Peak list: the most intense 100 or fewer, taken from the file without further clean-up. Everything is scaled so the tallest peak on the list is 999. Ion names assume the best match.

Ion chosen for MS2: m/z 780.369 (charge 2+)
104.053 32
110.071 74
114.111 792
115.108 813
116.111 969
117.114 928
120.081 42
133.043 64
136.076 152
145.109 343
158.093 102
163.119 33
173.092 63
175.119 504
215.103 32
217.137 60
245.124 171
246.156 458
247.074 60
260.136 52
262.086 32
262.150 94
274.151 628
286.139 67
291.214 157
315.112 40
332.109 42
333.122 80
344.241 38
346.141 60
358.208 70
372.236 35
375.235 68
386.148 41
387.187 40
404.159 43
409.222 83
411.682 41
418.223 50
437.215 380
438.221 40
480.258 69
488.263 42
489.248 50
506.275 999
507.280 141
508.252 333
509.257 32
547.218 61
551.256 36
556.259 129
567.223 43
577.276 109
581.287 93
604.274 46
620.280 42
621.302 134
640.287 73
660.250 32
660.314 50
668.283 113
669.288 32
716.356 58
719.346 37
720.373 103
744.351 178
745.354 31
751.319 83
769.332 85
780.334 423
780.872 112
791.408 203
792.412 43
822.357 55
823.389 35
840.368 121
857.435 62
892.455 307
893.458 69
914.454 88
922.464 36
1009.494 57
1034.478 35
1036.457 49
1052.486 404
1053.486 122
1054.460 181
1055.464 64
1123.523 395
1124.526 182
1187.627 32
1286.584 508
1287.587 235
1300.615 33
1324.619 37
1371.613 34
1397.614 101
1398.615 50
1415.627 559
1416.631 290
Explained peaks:
y1 +R 175.119
y2 +S 262.150
y3 +I 375.235
y4 +M 506.275
y5 +D 621.302
y6 +V 720.373
y7 +A 791.408
y8 +T 892.455
y9 +C[Carbamidomethyl] 1052.486
y10 +A 1123.523
y11 +Y 1286.584
b1 +[iTRAQ4plex]-E 274.151
b2 +Y 437.215
b3 +A 508.252
b4 +C[Carbamidomethyl] 668.283
b5 +T 769.332
b6 +A 840.368
b8 +VD 1054.460
y1-NH3 158.093
y2-NH3 245.124
y3-NH3 358.208
y4-H2O 488.263
y4-NH3 489.248
y5-NH3 604.274
y9-H2O 1034.478
b5-H2O 751.319
b6-H2O 822.357
b8-H2O 1036.457
a1 246.156
a2 409.222
a3 480.258
a4 640.287
internal-TA 173.092
internal-VD 215.103
internal-DM 247.074
internal-C[Carbamidomethyl]T 262.086
internal-AVD 286.139
internal-AC[Carbamidomethyl]T-H2O 315.112
internal-AC[Carbamidomethyl]T 333.122
internal-VDM 346.141
internal-TAVD 387.187
internal-AC[Carbamidomethyl]TA 404.159
immonium M 104.053
immonium C(cam) 133.043
immonium Y 136.076
intact tag 145.109
reporter 114.111
reporter 115.108
reporter 116.111
reporter 117.114
b2 13C 438.221
y4 13C 507.280
b3 13C 509.257
b4 13C 669.288
y7 13C 792.412
y8 13C 893.458
y9 13C 1053.486
b8 13C 1055.464
y10 13C 1124.526
y11 13C 1287.587
Interpretation: [iTRAQ4plex]-EYAC[Carbamidomethyl]TAVDMISR [almost certain, 99%]
Calculated mass: 1558.7241 Da
Matched intensity: 78%
Cleavages seen: 11 of 11
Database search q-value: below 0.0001
Protein match: Glycerol-3-phosphate dehydrogenase, mitochondrial (Gpd2, Q64521)
Protein positions: 543-554
Measured neutral mass: 1558.723 Da

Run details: Sample species: Mus musculus. Experimental condition: material: sperm; itraq mix: Cmtm4 knockout and wild type. Digestion enzyme: trypsin. Acquisition was done on Q Exactive.